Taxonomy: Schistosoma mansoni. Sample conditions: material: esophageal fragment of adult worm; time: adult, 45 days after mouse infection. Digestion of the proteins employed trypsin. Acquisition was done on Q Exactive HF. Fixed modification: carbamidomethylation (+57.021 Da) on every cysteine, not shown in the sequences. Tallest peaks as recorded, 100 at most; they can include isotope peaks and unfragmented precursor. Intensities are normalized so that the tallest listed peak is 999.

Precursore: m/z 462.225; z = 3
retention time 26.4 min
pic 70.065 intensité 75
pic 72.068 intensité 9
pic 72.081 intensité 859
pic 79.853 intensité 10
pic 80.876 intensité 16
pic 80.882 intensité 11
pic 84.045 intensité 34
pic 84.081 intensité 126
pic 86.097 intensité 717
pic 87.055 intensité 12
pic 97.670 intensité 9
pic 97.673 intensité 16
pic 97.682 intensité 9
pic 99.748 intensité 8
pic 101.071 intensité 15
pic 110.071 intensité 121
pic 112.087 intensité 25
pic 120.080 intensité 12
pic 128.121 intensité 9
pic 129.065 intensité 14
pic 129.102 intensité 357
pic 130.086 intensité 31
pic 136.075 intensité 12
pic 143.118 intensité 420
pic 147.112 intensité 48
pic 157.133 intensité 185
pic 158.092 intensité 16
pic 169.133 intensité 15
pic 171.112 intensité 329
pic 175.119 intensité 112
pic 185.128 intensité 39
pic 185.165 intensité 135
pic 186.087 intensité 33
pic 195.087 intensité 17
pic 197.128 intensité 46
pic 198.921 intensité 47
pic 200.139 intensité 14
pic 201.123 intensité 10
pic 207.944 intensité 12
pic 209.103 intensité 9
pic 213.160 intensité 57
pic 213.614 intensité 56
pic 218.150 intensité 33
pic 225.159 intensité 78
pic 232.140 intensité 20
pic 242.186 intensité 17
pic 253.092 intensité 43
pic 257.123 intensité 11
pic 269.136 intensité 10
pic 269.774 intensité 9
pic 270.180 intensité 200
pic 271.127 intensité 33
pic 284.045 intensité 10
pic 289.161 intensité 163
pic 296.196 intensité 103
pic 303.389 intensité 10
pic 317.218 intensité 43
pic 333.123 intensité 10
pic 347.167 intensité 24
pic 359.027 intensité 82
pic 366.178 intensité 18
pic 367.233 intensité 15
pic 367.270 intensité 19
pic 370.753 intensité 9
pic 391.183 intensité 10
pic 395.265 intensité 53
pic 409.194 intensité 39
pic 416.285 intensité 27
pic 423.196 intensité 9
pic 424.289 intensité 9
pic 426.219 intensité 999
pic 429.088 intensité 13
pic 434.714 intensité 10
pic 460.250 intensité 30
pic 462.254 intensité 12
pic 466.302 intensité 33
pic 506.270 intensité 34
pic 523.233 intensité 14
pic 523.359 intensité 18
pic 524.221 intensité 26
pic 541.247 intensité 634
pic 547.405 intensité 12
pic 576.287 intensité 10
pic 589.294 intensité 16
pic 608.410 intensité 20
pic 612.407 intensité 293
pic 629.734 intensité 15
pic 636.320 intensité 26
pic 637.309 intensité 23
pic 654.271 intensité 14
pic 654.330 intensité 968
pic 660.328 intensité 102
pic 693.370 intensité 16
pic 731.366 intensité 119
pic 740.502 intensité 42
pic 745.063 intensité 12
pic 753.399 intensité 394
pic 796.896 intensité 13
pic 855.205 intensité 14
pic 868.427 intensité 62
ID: LANAM[Oxidation]HAAELGDR (99%)
Modified residues: oxidation on M5 | Share of listed intensity explained: 18% | Backbone bonds with an ion: 8 of 12 | Protein match: Retinol dehydrogenase 12 (A0A3Q0KVF6) | Protein positions: 211-223 | Taxon: Schistosoma mansoni | Measured neutral mass: 1383.653 Da
Annotation:
84.045 E-H2O immonium
86.097 L/I immonium
87.055 N immonium
110.071 H immonium
112.087 R-NH3 immonium
157.133 a2
158.092 y1-NH3
175.119 y1
185.128 b2
347.167 y3
434.714 y8 2+
460.250 y4
589.294 y5
660.328 y6
731.366 y7
868.427 y8
Likely interfering peptide: GLVLDHGGR, 2+, precursor 462.26. Ions: b2 171.112, y2 232.140, b3 270.180, y3 289.161, y4 426.219, y5 541.247, y6 654.330, y7 753.399